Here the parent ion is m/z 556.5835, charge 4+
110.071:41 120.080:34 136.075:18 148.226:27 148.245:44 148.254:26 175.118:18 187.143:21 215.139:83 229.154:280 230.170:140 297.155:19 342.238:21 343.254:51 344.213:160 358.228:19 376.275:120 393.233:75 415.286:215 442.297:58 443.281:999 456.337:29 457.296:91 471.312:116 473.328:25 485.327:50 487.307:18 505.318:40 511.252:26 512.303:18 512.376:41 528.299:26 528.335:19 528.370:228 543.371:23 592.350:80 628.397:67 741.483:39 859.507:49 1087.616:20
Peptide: K[TMT6plex]GVNLPGAAVDLPAVSEK[TMT6plex], 55%; [TMT6plex]-KGVNLPGAAVDLPAVSEK[TMT6plex], 35%
Localization is not certain.
From protein: Pyruvate kinase PKM (PKM, P11979); Species: Felis catus
Peak assignments (first sequence): 376.275 -> y1 | 505.318 -> y2 | 592.350 -> y3 | 859.507 -> y6 | 1087.616 -> y8 | 415.286 -> b2 | 628.397 -> b4 | 741.483 -> b5 | 487.307 -> y2-H2O | 230.170 -> intact tag

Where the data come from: Sample: Felis catus. The sample was digested using trypsin. MS instrument: Orbitrap Fusion Lumos.